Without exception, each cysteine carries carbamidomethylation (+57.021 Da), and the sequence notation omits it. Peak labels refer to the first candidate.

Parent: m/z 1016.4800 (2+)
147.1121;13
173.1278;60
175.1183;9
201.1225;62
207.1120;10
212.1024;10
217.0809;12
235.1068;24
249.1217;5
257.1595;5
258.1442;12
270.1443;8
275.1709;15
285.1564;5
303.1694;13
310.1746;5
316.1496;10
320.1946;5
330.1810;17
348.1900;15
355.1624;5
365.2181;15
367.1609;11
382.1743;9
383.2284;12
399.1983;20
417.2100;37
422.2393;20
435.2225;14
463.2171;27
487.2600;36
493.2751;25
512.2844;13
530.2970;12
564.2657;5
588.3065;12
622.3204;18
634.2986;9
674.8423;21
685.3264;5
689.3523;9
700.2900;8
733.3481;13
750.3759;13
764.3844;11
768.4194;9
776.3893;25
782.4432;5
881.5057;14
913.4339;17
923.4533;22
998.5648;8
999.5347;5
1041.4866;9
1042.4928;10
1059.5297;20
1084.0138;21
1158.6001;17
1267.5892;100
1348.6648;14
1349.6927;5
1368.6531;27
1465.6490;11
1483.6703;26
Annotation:
mz,ion
147.1121,y1
275.1709,y2
422.2393,y3
493.2751,y4
622.3204,y5
750.3759,y6
913.4339,y7
1041.4866,y8
1267.5892,y10
634.2986,y10^2
1368.6531,y11
1483.6703,y12
201.1225,b2
348.1900,b3
435.2225,b4
764.3844,b7
257.1595,y2-H2O
258.1442,y2-NH3
733.3481,y6-NH3
1465.6490,y12-H2O
330.1810,b3-H2O
417.2100,b4-H2O
530.2970,b5-H2O
173.1278,a2
320.1946,a3
207.1120,int FS-CO
217.0809,int DT
235.1068,int FS
316.1496,int SLD
355.1624,int PEQ
463.2171,int FSLD
1042.4928,y8 13C
Interpretation: SIFSLDTPEQYQEAFQK via the M+1 peak
Probability: 90%
Calculated monoisotopic mass: 2029.9633 Da; Protein: Gem-associated protein 5 (GEMIN5, Q8TEQ6); Residues: 1166-1182; Organism: Homo sapiens; Measured neutral mass: 2030.945 Da (M+1 peak)

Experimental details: Organism(s): Homo sapiens. Sample conditions: material: glioblastoma cell line cells. Which fragmentation method? HCD.